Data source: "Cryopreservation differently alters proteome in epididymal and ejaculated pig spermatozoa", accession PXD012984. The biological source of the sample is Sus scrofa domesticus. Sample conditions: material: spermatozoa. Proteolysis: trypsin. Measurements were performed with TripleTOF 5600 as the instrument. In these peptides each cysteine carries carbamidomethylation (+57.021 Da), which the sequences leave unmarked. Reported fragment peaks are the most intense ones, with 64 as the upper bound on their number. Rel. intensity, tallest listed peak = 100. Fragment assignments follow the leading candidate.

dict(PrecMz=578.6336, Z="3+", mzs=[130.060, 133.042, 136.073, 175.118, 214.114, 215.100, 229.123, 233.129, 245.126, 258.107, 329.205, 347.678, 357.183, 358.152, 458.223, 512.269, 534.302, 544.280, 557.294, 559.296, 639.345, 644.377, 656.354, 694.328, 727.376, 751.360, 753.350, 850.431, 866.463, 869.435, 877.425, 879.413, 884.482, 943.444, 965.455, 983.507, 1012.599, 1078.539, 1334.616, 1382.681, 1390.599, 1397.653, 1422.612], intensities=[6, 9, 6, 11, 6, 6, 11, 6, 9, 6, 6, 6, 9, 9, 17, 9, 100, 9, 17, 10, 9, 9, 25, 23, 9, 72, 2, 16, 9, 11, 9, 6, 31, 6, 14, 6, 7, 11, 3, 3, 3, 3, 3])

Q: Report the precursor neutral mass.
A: Using (m/z − 1.00728) × 3, the mass is 1732.879 Da.

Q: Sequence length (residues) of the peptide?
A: It contains 15 residues.

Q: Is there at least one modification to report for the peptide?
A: No, nothing to report.

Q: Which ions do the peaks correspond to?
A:
immonium C(cam)	133.042
immonium Y	136.073
y1+	175.118
int. QE	258.107
b4+	458.223
y4+	534.302
b5+	557.294
b6-NH3+	639.345
b6+	656.354
y5+	694.328
y6+	751.360
y7+	850.431
b8-H2O+	866.463
b8+	884.482
y8+	965.455
y9+	1078.539

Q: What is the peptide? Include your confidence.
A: LSQEVVLDVGCPYVR (confident, 99%)

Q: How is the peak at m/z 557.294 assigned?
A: The signal at m/z 557.294 corresponds to b5+, namely the first 5 residues (LSQEV), charge 1+.

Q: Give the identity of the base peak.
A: The signal at m/z 534.302 corresponds to y4+, namely the last 4 residues (PYVR), charge 1+.

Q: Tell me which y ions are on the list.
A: y1, y4, y5, y6, y7, y8 and y9.